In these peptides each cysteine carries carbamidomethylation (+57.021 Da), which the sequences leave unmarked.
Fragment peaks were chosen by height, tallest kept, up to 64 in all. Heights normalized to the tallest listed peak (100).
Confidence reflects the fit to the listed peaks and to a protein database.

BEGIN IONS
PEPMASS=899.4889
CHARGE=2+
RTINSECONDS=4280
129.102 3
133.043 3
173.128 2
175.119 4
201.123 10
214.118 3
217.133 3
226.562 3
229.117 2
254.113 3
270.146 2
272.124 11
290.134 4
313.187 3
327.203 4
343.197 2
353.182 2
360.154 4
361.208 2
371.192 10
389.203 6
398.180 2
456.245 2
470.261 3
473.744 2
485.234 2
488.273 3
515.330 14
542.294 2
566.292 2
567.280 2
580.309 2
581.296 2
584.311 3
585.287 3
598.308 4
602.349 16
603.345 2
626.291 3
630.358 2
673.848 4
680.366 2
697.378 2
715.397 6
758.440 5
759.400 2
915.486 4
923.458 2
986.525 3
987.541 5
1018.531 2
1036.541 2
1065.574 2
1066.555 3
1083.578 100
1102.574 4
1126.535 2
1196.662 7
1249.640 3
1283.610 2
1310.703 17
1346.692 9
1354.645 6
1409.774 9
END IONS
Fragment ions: 1083.578 is y11, 1310.703 is y13, 515.330 is y5, 272.124 is b3-H2O, 371.192 is b4-H2O, 201.123 is internal TV, 1409.774 is y14, 1196.662 is y12, 389.203 is b4, 715.397 is b7, 915.486 is y9, 290.134 is b3, 327.203 is internal VNI, 175.119 is y1, 986.525 is y10, 585.287 is b6-NH3, 214.118 is internal VN, 470.261 is b5-H2O, 1066.555 is y11-NH3, 488.273 is b5, 313.187 is internal VVN, 759.400 is y7, 542.294 is y11^2+, 361.208 is a4, 630.358 is y6, 229.117 is internal VE, 1065.574 is y11-H2O, 173.128 is internal TV-CO
What it could be:
1. TSTVVNIPAGVEDGAVIR [confident]
Formula: C77H132N22O27; Share of listed intensity explained: 67%; Protein: Chaperone protein DnaJ (dnaJ, H9UEI2); Residues: 236-253; Observed mass: 1796.963 Da

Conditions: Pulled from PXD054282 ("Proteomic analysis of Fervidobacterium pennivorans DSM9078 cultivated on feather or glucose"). The sample is from Fervidobacterium pennivorans DSM 9078. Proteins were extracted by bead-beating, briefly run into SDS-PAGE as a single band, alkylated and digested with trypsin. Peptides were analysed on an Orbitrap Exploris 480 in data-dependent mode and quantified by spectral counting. Sample conditions: strain: DSM 9078; genome: CP003260. The enzyme used for digestion was trypsin. The data come from Orbitrap Exploris 480.